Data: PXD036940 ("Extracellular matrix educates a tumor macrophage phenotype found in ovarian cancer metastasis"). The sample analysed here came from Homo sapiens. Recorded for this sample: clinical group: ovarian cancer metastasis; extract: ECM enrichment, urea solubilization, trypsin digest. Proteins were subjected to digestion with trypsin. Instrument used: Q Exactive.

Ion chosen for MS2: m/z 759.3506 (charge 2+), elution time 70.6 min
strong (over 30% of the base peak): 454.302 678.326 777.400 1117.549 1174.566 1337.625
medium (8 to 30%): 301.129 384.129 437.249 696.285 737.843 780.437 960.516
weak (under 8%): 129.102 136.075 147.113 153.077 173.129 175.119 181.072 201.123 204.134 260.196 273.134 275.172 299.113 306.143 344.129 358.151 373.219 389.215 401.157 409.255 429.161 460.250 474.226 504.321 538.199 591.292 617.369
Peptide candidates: {"(carb)-HYGPGWVSMANAGK": "high"}
Modified residues: carbamylation on the N-terminus | Calculated monoisotopic mass: 1516.6881 Da | Matched intensity: 66% | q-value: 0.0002 | Neutral mass: 1516.687 Da | Order taken from the database: P4-W6
Interpreted peaks: y_1 at 147.113, y_2 at 204.134, y_3 at 275.172, y_4 at 389.215, y_5 at 460.250, y_6 at 591.292, y_7 at 678.326, y_8 at 777.400, y_11 at 1117.549, y_12 at 1174.566, y_13 at 1337.625, b_1 at 181.072, b_3 at 401.157, y_1-H2O at 129.102, a_1 at 153.077, Imm-Y at 136.075